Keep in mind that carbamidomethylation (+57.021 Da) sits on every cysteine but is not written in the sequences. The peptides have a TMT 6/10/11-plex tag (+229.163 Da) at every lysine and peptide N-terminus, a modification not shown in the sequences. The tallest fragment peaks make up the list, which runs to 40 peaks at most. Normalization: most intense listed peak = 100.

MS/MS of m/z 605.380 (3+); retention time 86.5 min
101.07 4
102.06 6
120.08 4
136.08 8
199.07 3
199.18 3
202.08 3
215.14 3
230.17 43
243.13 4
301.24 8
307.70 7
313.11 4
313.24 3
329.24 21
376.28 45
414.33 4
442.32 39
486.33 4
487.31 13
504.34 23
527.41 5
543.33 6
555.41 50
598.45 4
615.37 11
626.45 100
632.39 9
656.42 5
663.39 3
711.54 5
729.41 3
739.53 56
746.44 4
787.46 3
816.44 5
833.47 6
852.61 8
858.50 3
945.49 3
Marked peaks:
376.28 y1 +K
504.34 y2 +Q
632.39 y3 +Q
746.44 y4 +N
833.47 y5 +S
329.24 b1 +V
442.32 b2 +L
555.41 b3 +I
626.45 b4 +A
739.53 b5 +L
852.61 b6 +L
486.33 y2-H2O
487.31 y2-NH3
615.37 y3-NH3
729.41 y4-NH3
816.44 y5-NH3
945.49 y6-NH3
301.24 a1
414.33 a2
527.41 a3
598.45 a4
711.54 a5
202.08 int(SN)
215.14 int(LE-CO)
243.13 int(LE)
101.07 Q immonium
102.06 E immonium
230.17 tag ion
Proposed peptide: VLIALLESNQQK
Probability: 0.99
PTMs: only the fixed ones | Chemical formula: C76[13C]8H146N18[15N]2O23 | Monoisotopic mass: 1813.1079 Da | Backbone bonds with an ion: 11 of 11 | Source protein: Serine--tRNA ligase, mitochondrial (Sars2, Q9JJL8) | Precursor neutral mass: 1813.118 Da | Order not shown by the fragments: none

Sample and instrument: Species of origin: Mus musculus. Sample details: material: skeletal muscle. Proteolytic enzyme: trypsin. Instrument used: Q Exactive HF.